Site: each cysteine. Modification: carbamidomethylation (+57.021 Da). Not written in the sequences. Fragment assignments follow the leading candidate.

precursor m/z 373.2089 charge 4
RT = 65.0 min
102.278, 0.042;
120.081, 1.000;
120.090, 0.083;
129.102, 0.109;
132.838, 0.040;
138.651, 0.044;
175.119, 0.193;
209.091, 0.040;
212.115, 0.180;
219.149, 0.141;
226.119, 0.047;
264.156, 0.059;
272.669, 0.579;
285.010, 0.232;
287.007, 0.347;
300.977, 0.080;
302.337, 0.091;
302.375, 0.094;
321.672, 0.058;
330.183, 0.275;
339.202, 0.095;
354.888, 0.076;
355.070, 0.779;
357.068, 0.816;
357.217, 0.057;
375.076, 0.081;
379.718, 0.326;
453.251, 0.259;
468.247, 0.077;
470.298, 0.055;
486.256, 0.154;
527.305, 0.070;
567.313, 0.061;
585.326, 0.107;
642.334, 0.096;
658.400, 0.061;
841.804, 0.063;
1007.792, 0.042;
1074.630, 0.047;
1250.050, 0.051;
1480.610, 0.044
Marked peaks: 175.12 -> y1 +R, 272.67 -> y5++, 330.18 -> y6++ +D, 379.72 -> y7++ +V, 453.25 -> y8++ +F, 567.31 -> y10++ +EV, 357.22 -> b3 +DKL, 486.26 -> b4 +E, 585.33 -> b5 +V, 527.31 -> y5-NH3, 264.16 -> y5-NH3++, 642.33 -> y6-NH3, 321.67 -> y6-NH3++, 226.12 -> b2-H2O, 339.20 -> b3-H2O, 468.25 -> b4-H2O, 470.30 -> int KLEV, 120.08 -> imm(F)
Match: DKLEVFVDGGVRR
Estimated confidence: confident
Modified residues: none; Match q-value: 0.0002; From protein: L-lactate dehydrogenase (cytochrome) (CYB2, P00175); Residues: 482-494; Observed mass: 1488.806 Da; Order not fixed by the main ion series: D1-L3, G9-R12

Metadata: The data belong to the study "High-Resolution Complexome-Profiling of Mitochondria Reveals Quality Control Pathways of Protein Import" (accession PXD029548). Sample species: Saccharomyces cerevisiae. Conditions of this sample: material: isolated mitochondria; extract: digitonin-solubilised protein complexes, blue native gel slice; fraction: gel slice 113. Protease used: trypsin. Instrument: Orbitrap Exploris 480.